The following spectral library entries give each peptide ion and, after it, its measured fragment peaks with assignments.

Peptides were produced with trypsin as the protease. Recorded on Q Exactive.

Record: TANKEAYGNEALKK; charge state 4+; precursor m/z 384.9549
<pre>
110.072, 3.2
119.050, 3.6
120.081, 54.9
127.051, 3.7
127.087, 6.8
129.103, 70.0 y1-H2O
130.087, 10.1 y1-NH3
135.048, 4.1
136.076, 75.3 Imm-Y
141.066, 3.5
145.098, 53.2 a2
147.113, 17.7 y1
155.082, 5.3 b2-H2O
157.134, 4.0
167.021, 8.2
171.077, 4.3
172.072, 6.4
173.093, 18.2 b2
173.129, 3.5
174.005, 4.1
175.120, 16.1
185.130, 3.1
186.088, 4.1
197.019, 3.4
198.125, 3.3
201.087, 4.7
203.963, 4.5
207.113, 10.6
207.994, 6.7
209.094, 4.8
210.026, 5.4
212.042, 5.5
218.932, 22.5
219.081, 3.2
225.044, 6.4
226.120, 10.2
230.169, 4.8 y4^2
237.124, 14.0
239.096, 6.3
240.976, 3.1
242.188, 8.1
243.147, 6.6
244.094, 3.7
245.994, 100.0
246.992, 3.0
257.199, 3.3 y2-H2O
264.920, 3.3
267.150, 39.7
268.014, 3.0
268.154, 74.7
275.209, 17.3 y2
285.040, 5.4
285.685, 7.2 y5-H2O^2
290.148, 11.1
295.105, 4.2
295.145, 7.2
296.148, 19.7
299.064, 3.6
310.962, 19.4
315.130, 3.5 int(NEA)
325.167, 5.4
351.713, 4.5 y6^2
354.181, 3.1 int(NKE-H2O)
355.126, 4.2
371.710, 3.8 y7-NH3^2
372.190, 5.0 int(NKE)
380.224, 14.5 y7^2
388.293, 13.4 y3
398.205, 3.1 b4-NH3
403.231, 20.9
415.229, 3.9 b4
425.214, 4.0
426.201, 3.9
443.226, 11.2 int(ANKE)
449.905, 4.3
453.237, 7.3 y8-NH3^2
455.579, 5.0 y12^3
459.330, 20.0 y4
461.756, 9.6 y8^2
473.585, 5.7
477.715, 6.9
479.258, 3.7 y13^3
479.593, 3.8 y13^3+i
497.281, 5.3
514.266, 6.9
534.272, 5.5
544.275, 4.7 b5
552.794, 5.1 y10-H2O^2
561.795, 5.0 y10^2
570.363, 6.3 y5-H2O
588.374, 13.3 y5
615.311, 5.4 b6
617.329, 3.2 y11-NH3^2
618.254, 5.8
625.845, 5.4 y11^2
663.312, 3.3
702.419, 7.3 y6
742.416, 7.8 y7-NH3
759.440, 23.0 y7
777.364, 5.5
</pre>
Certainty: 0.99

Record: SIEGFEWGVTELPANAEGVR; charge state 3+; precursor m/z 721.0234
<pre>
159.092, 4.9 Imm-W
169.097, 3.3 int(PA)
173.129, 24.6 a2
175.120, 5.3 y1
187.072, 1.5 int(EG)
201.124, 10.3 b2
203.102, 1.5 int(TE-CO)
210.026, 4.2
213.087, 2.5 int(TE-H2O)
215.138, 1.5
231.098, 7.6 int(TE)
240.134, 2.2 int(GVT-H2O)
244.108, 1.6 int(WG)
258.145, 1.7 int(GVT)
277.119, 2.1 int(FE)
283.141, 2.7 int(PAN)
316.129, 2.1 int(EW)
330.166, 2.7 b3
331.208, 6.4 y3
334.141, 1.8 int(EGF)
369.176, 2.6 b4-H2O
386.021, 3.1
387.189, 2.3 b4
398.703, 2.5 y8-NH3^2
407.215, 21.3 y8^2
426.213, 3.0
445.175, 1.9
460.250, 3.4 y4
463.187, 1.9 int(EGFE)
463.758, 3.0 y9^2
492.241, 1.5
506.262, 2.0
510.018, 1.7
516.246, 2.5 b5-H2O
531.298, 3.0
555.258, 2.6
573.269, 2.2
628.306, 1.5 y6-NH3
645.338, 11.8 y6
646.328, 2.4
649.266, 1.7
663.301, 2.3 b6
676.311, 1.6
688.276, 1.4
702.317, 1.8
706.295, 2.1
716.370, 11.5 y7
759.347, 1.5
777.364, 2.2
796.399, 4.0 y8-NH3
805.361, 2.2
813.424, 100.0 y8
831.372, 1.9 b7-H2O
846.412, 1.8
849.381, 2.1 b7
888.395, 5.5 b8-H2O
906.400, 5.2 b8
926.510, 8.9 y9
959.475, 2.6
983.466, 2.0
987.461, 1.9 b9-H2O
1005.468, 3.4 b9
1050.470, 1.7
1055.551, 5.0 y10
1088.507, 2.8 b10-H2O
1106.517, 1.6 b10
1156.601, 8.6 y11
1163.554, 2.0
1217.545, 2.4 b11-H2O
1255.665, 1.5 y12
1312.693, 3.4 y13
</pre>
Certainty: 0.99

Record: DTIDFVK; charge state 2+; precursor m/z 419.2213
<pre>
69.071, 2.4
70.030, 1.9
70.066, 5.7
70.303, 3.9
71.087, 29.6
72.082, 23.5 Imm-V
74.061, 15.3 Imm-T
84.045, 5.3
84.082, 16.0 Imm-K-NH3
85.012, 2.9
85.102, 17.6
86.097, 79.4 Imm-L/I
88.040, 28.5 a1
92.017, 4.1
101.072, 1.1
102.056, 2.0
110.072, 4.4
111.056, 2.6
120.081, 29.8 Imm-F
123.045, 1.0
126.056, 6.1
129.067, 8.0
129.103, 24.5 y1-H2O
130.087, 19.0 y1-NH3
134.994, 1.9
136.076, 9.4
141.103, 1.0
143.118, 1.7
144.066, 77.0
147.114, 52.1 y1
149.024, 23.8
153.067, 3.6
154.051, 1.9
160.043, 1.9
167.035, 3.6
169.135, 2.4
170.093, 6.6
171.077, 13.6
172.061, 1.9
175.120, 3.1
178.055, 1.9
187.145, 16.5 int(TI-CO)
189.088, 100.0 a2
197.013, 2.0
197.130, 10.6 int(TI-H2O)
198.088, 4.6
199.072, 9.2 b2-H2O
201.124, 2.2 int(ID-CO)
210.027, 8.1
211.010, 2.9
215.140, 3.8 int(TI)
217.083, 35.9 b2
219.151, 6.9 int(FV-CO)
220.928, 3.3
225.124, 2.6
228.172, 3.1 y2-H2O
229.119, 11.0 int(ID)
235.109, 6.3 int(DF-CO)
235.936, 3.5
240.135, 2.9
244.940, 1.0
246.182, 29.1 y2
247.145, 2.9 int(FV)
251.104, 2.0
263.104, 20.3 int(DF)
267.135, 2.0
284.162, 9.5
301.061, 2.5
311.016, 2.2
311.185, 3.4 y5^2
312.157, 5.7 b3-H2O
324.192, 1.1
330.166, 2.1 b3
340.151, 2.0
348.194, 1.9
362.173, 3.1 int(DFV)
366.701, 2.1
376.189, 31.4 int(IDF)
379.692, 2.4
387.215, 6.4
393.252, 25.9 y3
410.217, 5.3 parent-H2O^2
413.549, 1.0
427.182, 3.1 b4-H2O
445.197, 2.4 b4
447.262, 4.9
475.258, 3.1 int(IDFV)
490.266, 2.1 y4-H2O
491.251, 2.4 y4-NH3
508.280, 63.0 y4
533.292, 1.8
621.364, 55.1 y5
722.407, 2.5 y6
</pre>
Certainty: 0.99

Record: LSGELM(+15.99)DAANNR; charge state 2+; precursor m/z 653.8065
<pre>
92.017, 66.3
102.056, 4.5 Imm-E
115.022, 14.1
129.103, 19.8
145.062, 5.1
147.114, 4.3
159.078, 4.1
160.044, 24.1
173.130, 21.3 a2
175.120, 16.7 y1
176.021, 65.0
178.016, 3.6
178.054, 5.5
187.073, 13.5
194.032, 4.0
201.125, 22.3 b2
210.027, 43.4
240.136, 18.5 b3-H2O
243.134, 5.9
258.147, 3.6 b3
261.127, 3.8
265.033, 27.7
267.000, 12.4
272.137, 4.1 y2-NH3
273.497, 75.1
274.106, 31.2 int(SGE)
274.496, 15.1
289.164, 5.7 y2
292.471, 7.6
292.932, 13.1
294.930, 3.8
299.935, 100.0
299.967, 6.7
300.005, 5.8
300.158, 5.9 int(GEL)
301.475, 3.8
318.017, 3.8
319.993, 17.4
359.030, 5.2
359.194, 16.7 a4
366.997, 3.9
369.175, 4.3 b4-H2O
387.190, 31.8 b4
399.058, 4.6
399.723, 4.0
400.055, 5.2
403.206, 12.7 y3
410.910, 5.1
411.003, 11.0
431.090, 3.9
444.680, 4.8
445.009, 13.4
450.732, 12.7
460.719, 17.3 y8^2
471.778, 6.1
472.277, 13.0
472.745, 21.0
473.258, 4.4
474.246, 37.0 y4
483.561, 52.6
483.896, 75.0
484.229, 66.5
528.958, 6.9
545.286, 46.4 y5
569.940, 15.8
588.259, 5.4 y11-H2O^2
599.273, 6.1
607.895, 11.5
637.003, 17.7
644.293, 4.1
660.312, 61.4 y6
716.332, 5.6
743.348, 33.2 y7-CH4SO
800.520, 5.3
807.347, 63.7 y7
814.431, 5.3
856.429, 27.0 y8-CH4SO
857.421, 4.8
920.431, 30.0 y8
1042.483, 13.0
1106.476, 19.9
1129.506, 5.3
1193.513, 7.2
</pre>
Certainty: 0.99